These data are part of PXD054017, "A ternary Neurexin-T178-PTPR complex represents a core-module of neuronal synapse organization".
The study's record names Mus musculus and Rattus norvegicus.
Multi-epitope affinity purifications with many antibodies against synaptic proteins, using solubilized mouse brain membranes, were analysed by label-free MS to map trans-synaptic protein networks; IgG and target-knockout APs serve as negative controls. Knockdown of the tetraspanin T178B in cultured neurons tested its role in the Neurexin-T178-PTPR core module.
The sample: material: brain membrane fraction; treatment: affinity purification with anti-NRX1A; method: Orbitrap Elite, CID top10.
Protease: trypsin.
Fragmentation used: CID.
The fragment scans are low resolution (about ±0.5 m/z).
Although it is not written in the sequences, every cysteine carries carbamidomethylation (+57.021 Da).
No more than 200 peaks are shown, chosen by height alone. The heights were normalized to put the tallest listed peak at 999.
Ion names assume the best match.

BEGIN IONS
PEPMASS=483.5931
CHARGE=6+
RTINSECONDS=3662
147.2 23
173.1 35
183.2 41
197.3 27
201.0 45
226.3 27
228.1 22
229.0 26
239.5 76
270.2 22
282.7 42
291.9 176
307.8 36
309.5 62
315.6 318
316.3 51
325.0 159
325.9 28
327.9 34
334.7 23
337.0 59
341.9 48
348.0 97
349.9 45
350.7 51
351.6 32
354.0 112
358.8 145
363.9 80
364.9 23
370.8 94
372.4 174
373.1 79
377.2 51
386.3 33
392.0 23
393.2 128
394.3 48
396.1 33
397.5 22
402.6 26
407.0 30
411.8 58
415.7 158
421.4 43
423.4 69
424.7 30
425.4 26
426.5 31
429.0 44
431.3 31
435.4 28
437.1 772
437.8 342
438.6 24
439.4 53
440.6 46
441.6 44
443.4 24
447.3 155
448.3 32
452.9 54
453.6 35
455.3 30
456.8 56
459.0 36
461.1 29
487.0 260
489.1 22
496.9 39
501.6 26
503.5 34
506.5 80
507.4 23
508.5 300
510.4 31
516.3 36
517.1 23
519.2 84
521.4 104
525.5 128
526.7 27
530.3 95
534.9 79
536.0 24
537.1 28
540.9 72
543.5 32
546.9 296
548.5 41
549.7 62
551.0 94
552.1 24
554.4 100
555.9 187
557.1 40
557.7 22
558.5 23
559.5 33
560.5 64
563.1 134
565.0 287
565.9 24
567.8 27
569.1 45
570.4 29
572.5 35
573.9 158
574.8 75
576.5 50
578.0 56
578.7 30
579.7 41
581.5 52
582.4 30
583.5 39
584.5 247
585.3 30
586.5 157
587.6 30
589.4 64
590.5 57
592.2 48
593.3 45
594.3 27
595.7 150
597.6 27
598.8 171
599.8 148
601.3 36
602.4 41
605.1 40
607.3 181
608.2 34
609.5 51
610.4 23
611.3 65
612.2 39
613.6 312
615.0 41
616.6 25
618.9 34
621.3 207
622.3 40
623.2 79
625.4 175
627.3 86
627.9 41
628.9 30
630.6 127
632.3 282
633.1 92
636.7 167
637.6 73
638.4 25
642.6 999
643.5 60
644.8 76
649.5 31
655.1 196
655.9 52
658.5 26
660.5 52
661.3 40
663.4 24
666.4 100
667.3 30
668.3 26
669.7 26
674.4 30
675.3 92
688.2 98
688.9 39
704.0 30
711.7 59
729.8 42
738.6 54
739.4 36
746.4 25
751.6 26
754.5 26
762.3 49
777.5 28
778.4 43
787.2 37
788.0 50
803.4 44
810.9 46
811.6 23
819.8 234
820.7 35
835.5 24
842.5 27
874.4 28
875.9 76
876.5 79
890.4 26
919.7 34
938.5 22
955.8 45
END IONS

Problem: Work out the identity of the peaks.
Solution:
m/z 393.2: b3
m/z 394.3: b3 13C
m/z 437.1: b7(2+)
m/z 506.5: b4
m/z 507.4: b4 13C
m/z 508.5: y13(3+)
m/z 519.2: y4
m/z 530.3: b9(2+) or b14(3+)
m/z 546.9: y14(3+)
m/z 551.0: y9(2+)
m/z 573.9: b10(2+)
m/z 584.5: y15(3+)
m/z 586.5: y10(2+)
m/z 607.3: b5
m/z 608.2: b5 13C
m/z 613.6: y16(3+)
m/z 630.6: b11(2+)
m/z 642.6: y17(3+)
m/z 655.1: y11(2+)
m/z 666.4: y5
m/z 667.3: y5 13C
m/z 688.2: b12(2+)
m/z 803.4: y6
m/z 819.8: y14(2+)
m/z 874.4: y7

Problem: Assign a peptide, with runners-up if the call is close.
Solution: RVHITHEVSSLDTLHALIAHM[+15.9949]FPQK
Match probability: 99%

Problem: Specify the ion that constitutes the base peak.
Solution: At m/z 642.6: y17(3+), corresponding to the last 17 residues (SSLDTLHALIAHMFPQK), charge 3+.

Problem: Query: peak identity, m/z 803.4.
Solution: You are looking at y6 at m/z 803.4, which corresponds to the last 6 residues (HMFPQK), charge 1+.

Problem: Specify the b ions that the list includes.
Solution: b3, b4, b5, b7, b10, b11 and b12.